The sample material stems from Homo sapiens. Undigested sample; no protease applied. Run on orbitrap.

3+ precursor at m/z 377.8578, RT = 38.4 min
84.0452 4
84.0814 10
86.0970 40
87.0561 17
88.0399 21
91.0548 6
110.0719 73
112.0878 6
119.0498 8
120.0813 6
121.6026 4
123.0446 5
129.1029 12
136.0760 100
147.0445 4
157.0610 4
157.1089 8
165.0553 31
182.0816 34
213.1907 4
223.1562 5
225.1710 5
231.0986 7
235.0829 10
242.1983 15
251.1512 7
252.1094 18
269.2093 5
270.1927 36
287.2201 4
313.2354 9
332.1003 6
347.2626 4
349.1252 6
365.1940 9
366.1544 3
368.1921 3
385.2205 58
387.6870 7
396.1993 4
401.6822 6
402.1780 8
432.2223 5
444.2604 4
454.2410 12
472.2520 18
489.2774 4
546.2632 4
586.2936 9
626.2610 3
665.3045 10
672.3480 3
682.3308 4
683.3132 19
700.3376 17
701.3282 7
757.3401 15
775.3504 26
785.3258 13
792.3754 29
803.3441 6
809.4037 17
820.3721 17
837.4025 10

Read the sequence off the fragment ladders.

Precursor m/z 377.8578, charge 3+, neutral mass 1130.552 Da.

y ladder, read from the C-terminal end, beginning with water plus a proton (19.018):
y1 182.0816: +163.0638 = Y
y3 432.2223: +250.1407 = possibly H + L/I
y4 546.2632: +114.0409 = N
Interval from the last y ion to the full peptide (MH+): 585.30 = a gap, not read here

b series, read from the N-terminus, starting from a proton (1.007):
b2 270.1927: +269.1854 = possibly L/I + R
b3 385.2205: +115.0278 = D
b4 472.2520: +87.0315 = S
b5 586.2936: +114.0416 = N
b6 700.3376: +114.0440 = N
b7 837.4025: +137.0649 = H
Last b ion to whole peptide (MH+, less water): 276.15 = possibly L/I + Y

Between the cleavages of b 837.4025 and y 182.0816, by the precursor mass: 113.08 = L/I

Partial sequence: <269.1854>DSNNHLY. L = Leu or Ile.

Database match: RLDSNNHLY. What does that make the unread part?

RL accounts for the 269.1854 gap (calc. 269.185).
Peptide mass: 1130.547 Da (calculated).

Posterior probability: 0.99
What each peak is: [(86.0970, "imm L/I"), (87.0561, "imm N"), (88.0399, "imm D"), (110.0719, "imm H"), (112.0878, "imm R-17"), (136.0760, "imm Y"), (182.0816, "y1"), (223.1562, "internal-HL-28"), (242.1983, "a2"), (251.1512, "internal-HL"), (252.1094, "internal-NH"), (270.1927, "b2"), (365.1940, "internal-NHL"), (366.1544, "internal-NNH"), (368.1921, "b3-17"), (385.2205, "b3"), (432.2223, "y3"), (444.2604, "a4"), (454.2410, "b4-18"), (472.2520, "b4"), (546.2632, "y4"), (586.2936, "b5"), (672.3480, "a6"), (682.3308, "b6-18"), (683.3132, "b6-17"), (700.3376, "b6"), (809.4037, "a7"), (820.3721, "b7-17"), (837.4025, "b7")]